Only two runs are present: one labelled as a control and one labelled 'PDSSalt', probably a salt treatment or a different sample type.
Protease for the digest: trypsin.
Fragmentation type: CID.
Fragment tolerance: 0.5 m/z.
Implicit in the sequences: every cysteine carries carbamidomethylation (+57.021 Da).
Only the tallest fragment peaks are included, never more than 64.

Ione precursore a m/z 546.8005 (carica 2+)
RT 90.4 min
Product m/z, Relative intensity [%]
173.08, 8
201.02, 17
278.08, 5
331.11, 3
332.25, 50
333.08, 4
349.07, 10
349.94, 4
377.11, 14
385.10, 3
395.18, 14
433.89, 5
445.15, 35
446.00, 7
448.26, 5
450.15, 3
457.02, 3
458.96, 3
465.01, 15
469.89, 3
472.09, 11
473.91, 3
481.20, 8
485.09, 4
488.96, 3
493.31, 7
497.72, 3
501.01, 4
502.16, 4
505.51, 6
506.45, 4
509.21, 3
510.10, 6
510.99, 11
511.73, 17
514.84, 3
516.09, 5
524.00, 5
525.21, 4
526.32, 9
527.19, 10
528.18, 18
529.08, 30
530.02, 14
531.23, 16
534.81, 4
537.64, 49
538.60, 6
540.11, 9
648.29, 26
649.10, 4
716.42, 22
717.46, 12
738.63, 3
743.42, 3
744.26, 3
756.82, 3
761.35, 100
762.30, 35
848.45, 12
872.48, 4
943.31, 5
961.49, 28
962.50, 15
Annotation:
m/z 332.25: y3
m/z 445.15: y4
m/z 716.42: y7
m/z 872.48: y9
m/z 278.08: b3
m/z 377.11: b4
m/z 648.29: b7
m/z 761.35: b8
m/z 848.45: b9
m/z 961.49: b10
m/z 526.32: y5-H2O
m/z 531.23: b6-H2O
m/z 743.42: b8-H2O
m/z 537.64: precursor-H2O++
m/z 446.00: y4 13C
m/z 649.10: b7 13C
m/z 717.46: y7 13C
m/z 762.30: b8 13C
m/z 962.50: b10 13C
Possible sequences:
  GYGVGDVISLL 0.99
PTMs: none; Formula: C50H81N11O16; Matched intensity: 58%; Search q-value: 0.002; Observed mass: 1091.586 Da; Termini: one end was not made by the enzyme; Stretches of unproven order: G1-Y2, G5-V7